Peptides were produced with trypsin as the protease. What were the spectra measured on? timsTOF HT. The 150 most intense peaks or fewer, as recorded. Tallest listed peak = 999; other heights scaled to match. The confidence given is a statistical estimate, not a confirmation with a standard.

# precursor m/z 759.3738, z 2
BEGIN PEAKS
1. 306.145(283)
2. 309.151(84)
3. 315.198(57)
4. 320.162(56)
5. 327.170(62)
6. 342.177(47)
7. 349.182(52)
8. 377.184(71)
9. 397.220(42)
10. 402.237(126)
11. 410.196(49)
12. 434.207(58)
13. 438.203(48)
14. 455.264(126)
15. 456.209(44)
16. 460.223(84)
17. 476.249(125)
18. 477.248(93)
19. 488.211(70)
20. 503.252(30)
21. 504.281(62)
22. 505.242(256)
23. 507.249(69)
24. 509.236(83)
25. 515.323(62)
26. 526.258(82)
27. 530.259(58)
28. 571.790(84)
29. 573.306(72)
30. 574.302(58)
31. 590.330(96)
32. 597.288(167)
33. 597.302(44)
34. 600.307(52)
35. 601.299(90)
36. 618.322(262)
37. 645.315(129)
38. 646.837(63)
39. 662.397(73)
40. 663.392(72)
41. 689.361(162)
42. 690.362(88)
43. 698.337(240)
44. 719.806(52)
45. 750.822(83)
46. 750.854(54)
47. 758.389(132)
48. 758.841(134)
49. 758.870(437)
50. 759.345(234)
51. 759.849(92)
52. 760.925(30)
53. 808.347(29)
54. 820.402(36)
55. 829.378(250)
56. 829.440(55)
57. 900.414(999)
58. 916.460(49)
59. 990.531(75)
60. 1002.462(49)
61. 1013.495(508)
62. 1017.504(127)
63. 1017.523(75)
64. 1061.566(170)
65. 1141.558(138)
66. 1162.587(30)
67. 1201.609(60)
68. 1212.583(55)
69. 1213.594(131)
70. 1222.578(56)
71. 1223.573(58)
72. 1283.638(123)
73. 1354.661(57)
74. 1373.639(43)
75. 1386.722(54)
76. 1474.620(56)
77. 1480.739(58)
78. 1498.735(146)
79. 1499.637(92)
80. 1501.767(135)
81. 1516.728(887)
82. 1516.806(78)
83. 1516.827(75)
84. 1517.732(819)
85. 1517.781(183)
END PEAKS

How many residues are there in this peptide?
The peptide has 14 residues.

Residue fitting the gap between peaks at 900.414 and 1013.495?
The observed gap, 113.081, agrees with the residue mass of leucine or isoleucine (L/I), 113.084.

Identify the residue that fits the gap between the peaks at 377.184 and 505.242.
The gap is 128.058, which matches glutamine (Q), residue mass 128.059.

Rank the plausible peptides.
YAAAQIAMTAESYK
Confidence: firm

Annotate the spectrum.
306.145: b3; 342.177: internal AAAQ; 377.184: b4; 477.248: a5; 488.211: b5-NH3; 505.242: b5; 507.249: y9^2; 526.258: y4; 590.330: a6; 597.288: y5; 600.307: b6-H2O; 601.299: b6-NH3; 618.322: b6; 689.361: b7; 690.362: b7+i; 698.337: y6; 750.854: precursor-NH3^2; 820.402: b8; 829.378: y7; 900.414: y8; 1013.495: y9; 1141.558: y10; 1212.583: y11; 1283.638: y12; 1354.661: y13; 1517.732: precursor

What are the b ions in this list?
b3, b4, b5, b6, b7 and b8.

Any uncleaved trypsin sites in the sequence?
None were missed.